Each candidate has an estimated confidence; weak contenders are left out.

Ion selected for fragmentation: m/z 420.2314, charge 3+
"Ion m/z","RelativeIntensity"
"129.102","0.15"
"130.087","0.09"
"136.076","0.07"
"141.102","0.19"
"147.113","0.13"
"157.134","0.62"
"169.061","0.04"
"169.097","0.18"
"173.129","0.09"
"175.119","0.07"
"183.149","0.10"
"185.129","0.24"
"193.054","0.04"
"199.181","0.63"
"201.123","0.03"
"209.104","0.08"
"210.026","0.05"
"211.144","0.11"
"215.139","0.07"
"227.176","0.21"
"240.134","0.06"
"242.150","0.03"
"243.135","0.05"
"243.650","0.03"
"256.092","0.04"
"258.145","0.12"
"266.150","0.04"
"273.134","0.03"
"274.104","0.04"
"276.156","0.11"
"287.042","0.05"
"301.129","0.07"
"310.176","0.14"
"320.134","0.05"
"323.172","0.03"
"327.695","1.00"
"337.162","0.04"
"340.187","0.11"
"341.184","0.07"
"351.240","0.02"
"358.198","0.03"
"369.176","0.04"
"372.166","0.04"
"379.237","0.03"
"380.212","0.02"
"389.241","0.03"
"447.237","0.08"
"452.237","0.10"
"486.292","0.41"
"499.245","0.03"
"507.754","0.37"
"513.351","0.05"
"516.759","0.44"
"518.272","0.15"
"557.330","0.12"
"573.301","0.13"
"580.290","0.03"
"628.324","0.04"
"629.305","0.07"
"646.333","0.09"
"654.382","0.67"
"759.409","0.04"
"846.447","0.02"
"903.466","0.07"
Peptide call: LIEGSLQAHYK
Confidence: 99%
Modified residues: none
Calculated monoisotopic mass: 1257.6717 Da
Intensity explained: 40%
Bond coverage: 10 of 10
Source protein: Transportin (tnpo, Q55CQ7)
Location: 649-659
Species: Dictyostelium discoideum
Neutral mass: 1257.672 Da
Order not shown by the fragments: none
Annotated peaks: 129.102 y1-H2O, 130.087 y1-NH3, 136.076 imm Y, 147.113 y1, 199.181 a2, 227.176 b2, 240.134 int(GSL-H2O), 256.092 int(EGS-H2O), 258.145 int(GSL), 274.104 int(EGS), 310.176 y2, 337.162 int(QAH), 372.166 int(AHY), 380.212 y6 2+, 447.237 y3, 452.237 y8 2+, 507.754 y9-H2O 2+, 516.759 y9 2+, 518.272 y4, 573.301 y10 2+, 629.305 y5-NH3, 646.333 y5, 759.409 y6, 846.447 y7, 903.466 y8

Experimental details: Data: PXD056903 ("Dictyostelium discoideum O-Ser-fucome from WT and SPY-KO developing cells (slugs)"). Sampled organism(s): Dictyostelium discoideum. Experimental condition: strain: AX3; genotype: wild type; treatment: immunoprecipitation with anti-O-Ser-fucose antibody; extract: anti-FOS immunoprecipitate. The protein sample was treated with trypsin for digestion. Which instrument and fragmentation? Q Exactive Plus and HCD.